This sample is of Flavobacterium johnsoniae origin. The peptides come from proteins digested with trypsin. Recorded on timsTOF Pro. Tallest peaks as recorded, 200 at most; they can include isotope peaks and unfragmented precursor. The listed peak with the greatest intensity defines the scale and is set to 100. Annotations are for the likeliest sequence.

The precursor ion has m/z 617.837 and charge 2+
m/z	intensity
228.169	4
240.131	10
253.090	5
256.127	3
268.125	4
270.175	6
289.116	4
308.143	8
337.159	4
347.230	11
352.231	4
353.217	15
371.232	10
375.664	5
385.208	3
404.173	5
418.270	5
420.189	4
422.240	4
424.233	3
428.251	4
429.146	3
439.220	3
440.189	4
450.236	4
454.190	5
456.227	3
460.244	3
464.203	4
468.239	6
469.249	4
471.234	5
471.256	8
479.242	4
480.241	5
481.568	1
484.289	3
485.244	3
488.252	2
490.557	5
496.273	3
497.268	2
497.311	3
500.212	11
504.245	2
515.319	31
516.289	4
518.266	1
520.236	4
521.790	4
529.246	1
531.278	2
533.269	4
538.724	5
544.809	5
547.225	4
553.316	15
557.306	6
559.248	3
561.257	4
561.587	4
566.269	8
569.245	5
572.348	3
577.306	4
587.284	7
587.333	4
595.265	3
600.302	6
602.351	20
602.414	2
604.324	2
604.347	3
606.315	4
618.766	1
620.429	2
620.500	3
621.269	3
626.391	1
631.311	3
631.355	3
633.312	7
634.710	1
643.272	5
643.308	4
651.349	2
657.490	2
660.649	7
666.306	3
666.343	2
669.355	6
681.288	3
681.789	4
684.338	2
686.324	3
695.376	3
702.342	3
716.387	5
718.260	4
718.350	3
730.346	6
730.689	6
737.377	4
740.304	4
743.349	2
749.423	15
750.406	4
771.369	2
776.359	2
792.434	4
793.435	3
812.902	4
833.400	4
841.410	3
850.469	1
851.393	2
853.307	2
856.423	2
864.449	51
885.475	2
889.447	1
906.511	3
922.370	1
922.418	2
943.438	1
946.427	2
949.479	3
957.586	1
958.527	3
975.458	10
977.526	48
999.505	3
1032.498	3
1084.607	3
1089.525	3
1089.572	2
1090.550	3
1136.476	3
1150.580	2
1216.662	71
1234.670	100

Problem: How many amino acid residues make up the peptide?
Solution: Residues: 11.

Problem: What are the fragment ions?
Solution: 347.230: y3; 418.270: y4; 515.319: y5; 602.351: y6; 749.423: y7; 864.449: y8; 977.526: y9; 553.316: y10²⁺; 371.232: b3; 488.252: b9²⁺; 497.311: y5-H2O; 544.809: y10-NH3²⁺; 240.131: b2-H2O; 353.217: b3-H2O; 468.239: b4-H2O; 702.342: b6-H2O; 479.242: b9-H2O²⁺; 1234.670: prec; 256.127: int. SPA

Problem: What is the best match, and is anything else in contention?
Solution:
1. EKLDFSPASIK: 0.99